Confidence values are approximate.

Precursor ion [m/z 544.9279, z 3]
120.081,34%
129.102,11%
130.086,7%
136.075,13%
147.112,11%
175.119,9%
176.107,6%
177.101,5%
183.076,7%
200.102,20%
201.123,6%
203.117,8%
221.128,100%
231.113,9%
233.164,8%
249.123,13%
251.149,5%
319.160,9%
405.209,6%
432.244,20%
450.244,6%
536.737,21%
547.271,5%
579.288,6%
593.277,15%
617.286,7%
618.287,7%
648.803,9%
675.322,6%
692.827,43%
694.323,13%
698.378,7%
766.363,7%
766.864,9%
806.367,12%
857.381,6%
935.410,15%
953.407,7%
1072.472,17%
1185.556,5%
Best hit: TFAQIHEMQDLGDK [confident, 99%]
Elemental formula: C70H109N19O24S
Monoisotopic mass: 1631.7614 Da
Error: +0.3 ppm
Intensity explained: 77%
Bonds covered: 11 of 13
Source protein: Lon protease homolog, mitochondrial (LONP1, P36776)
Protein's organism: Homo sapiens
Observed mass: 1631.762 Da
Fragment matches:
  120.08 imm F
  129.10 y1-H2O
  130.09 y1-NH3
  147.11 y1
  200.10 internal AQ
  221.13 a2
  231.11 b2-H2O
  249.12 b2
  251.15 internal IH
  319.16 y3
  432.24 y4
  450.24 internal AQIH
  536.74 y9^2+
  547.27 y5
  593.28 y10^2+
  648.80 b11-H2O^2+
  675.32 y6
  692.83 y12^2+
  766.36 y13^2+
  766.86 y13^2+ iso1
  806.37 y7
  935.41 y8
  1072.47 y9
  1185.56 y10

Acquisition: Sample origin: Homo sapiens. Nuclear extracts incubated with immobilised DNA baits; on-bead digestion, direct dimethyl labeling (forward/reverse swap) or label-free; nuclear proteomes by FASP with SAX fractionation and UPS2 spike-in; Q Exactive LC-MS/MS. Recorded for this sample: strain: K562; treatment: none (nuclear proteome); extract: nuclear extract, FASP digest; method: label-free, SAX fractionation; fraction: SAX pH 6. Fragmentation: HCD.